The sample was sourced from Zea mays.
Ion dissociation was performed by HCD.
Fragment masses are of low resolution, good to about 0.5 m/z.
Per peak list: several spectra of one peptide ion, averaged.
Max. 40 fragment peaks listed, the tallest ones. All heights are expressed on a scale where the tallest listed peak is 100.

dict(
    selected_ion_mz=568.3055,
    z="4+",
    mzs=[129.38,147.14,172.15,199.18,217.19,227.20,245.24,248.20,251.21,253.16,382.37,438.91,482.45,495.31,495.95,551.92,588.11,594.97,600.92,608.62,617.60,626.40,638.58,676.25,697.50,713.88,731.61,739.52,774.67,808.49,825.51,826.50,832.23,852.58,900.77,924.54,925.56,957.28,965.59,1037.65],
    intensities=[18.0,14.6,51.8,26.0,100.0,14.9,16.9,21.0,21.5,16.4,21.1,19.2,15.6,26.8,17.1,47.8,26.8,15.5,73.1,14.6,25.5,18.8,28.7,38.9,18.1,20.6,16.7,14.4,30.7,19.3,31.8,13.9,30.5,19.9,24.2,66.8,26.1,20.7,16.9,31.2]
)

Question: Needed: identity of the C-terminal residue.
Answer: K (lysine).

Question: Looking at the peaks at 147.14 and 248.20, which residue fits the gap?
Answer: Spacing 101.06 -> threonine (T), residue mass 101.05.

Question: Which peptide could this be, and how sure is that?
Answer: MIILHDYPLHIVQQSSFTK, probability 99%

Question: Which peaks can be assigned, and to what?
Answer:
147.14  y1
217.19  a2
227.20  b2-H2O
245.24  b2
248.20  y2
482.45  y4
588.11  y10(2+)
600.92  y15(3+)
608.62  b10-H2O(2+) or b5
617.60  b10(2+)
626.40  b16(3+)
638.58  y16(3+)
676.25  y17(3+)
697.50  y6
774.67  y13(2+)
808.49  y7-NH3
825.51  y7
826.50  y7 isotope
832.23  y14(2+)
900.77  y15(2+)
924.54  y8
925.56  y8 isotope
957.28  y16(2+)
965.59  b8-H2O
1037.65  y9

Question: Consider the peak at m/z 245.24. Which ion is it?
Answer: At m/z 245.24 the ion is b2, which denotes the first 2 residues (MI), charge 1+.

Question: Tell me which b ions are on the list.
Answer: b2, b10 and b16.

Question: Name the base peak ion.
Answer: m/z 217.19 = a2; the first 2 residues (MI), charge 1+, minus CO.

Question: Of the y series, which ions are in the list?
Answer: y1, y2, y4, y6, y7, y8, y9, y10, y13, y14, y15, y16 and y17.